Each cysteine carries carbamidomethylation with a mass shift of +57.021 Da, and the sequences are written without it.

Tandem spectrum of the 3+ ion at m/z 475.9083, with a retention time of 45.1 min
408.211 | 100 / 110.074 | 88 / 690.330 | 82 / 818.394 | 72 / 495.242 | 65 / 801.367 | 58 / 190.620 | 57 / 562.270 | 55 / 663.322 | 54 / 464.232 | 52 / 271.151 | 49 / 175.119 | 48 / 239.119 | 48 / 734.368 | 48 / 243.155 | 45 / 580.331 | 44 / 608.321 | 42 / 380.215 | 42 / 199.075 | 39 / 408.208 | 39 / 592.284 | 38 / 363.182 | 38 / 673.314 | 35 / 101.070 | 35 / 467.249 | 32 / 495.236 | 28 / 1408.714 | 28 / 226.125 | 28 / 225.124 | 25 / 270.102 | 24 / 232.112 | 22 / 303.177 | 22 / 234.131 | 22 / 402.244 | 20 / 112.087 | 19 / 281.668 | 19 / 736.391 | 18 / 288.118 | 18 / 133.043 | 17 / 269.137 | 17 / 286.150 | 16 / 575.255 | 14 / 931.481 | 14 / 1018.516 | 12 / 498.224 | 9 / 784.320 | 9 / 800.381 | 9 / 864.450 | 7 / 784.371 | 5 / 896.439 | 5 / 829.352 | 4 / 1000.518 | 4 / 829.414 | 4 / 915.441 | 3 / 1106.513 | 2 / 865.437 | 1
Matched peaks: y1+ 175.12, y2+ 303.18, y3+ 402.24, y4+ 562.27, y5+ 690.33, y6+ 818.39, y7+ 931.48, y8+ 1018.52, b3+ 271.15, b4+ 408.21, b5+ 495.24, b6+ 608.32, b7+ 736.39, b8+ 864.45, y2-NH3+ 286.15, y5-NH3+ 673.31, y6-NH3+ 801.37, y8-H2O+ 1000.52, b5-H2O++ 239.12, b10-NH3+ 1106.51, a3+ 243.16, a4+ 380.22, a5+ 467.25, a6+ 580.33, immonium Q 101.07, immonium H 110.07, immonium R-NH3 112.09, immonium C(cam) 133.04
Proposed peptide: RGGHSLQQCVQR, secure, 99%
PTMs: only the fixed ones | Chemical formula: C56H96N24O18S | Monoisotopic mass: 1424.7055 Da | Cleavages seen: 9 of 11 | Precursor neutral mass: 1424.703 Da

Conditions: The sample: organism: Hordeum vulgare; material: seed embryo; extract: phosphopeptide enrichment (HAMMOC). Enzyme: trypsin. MS/MS acquired on TripleTOF 5600.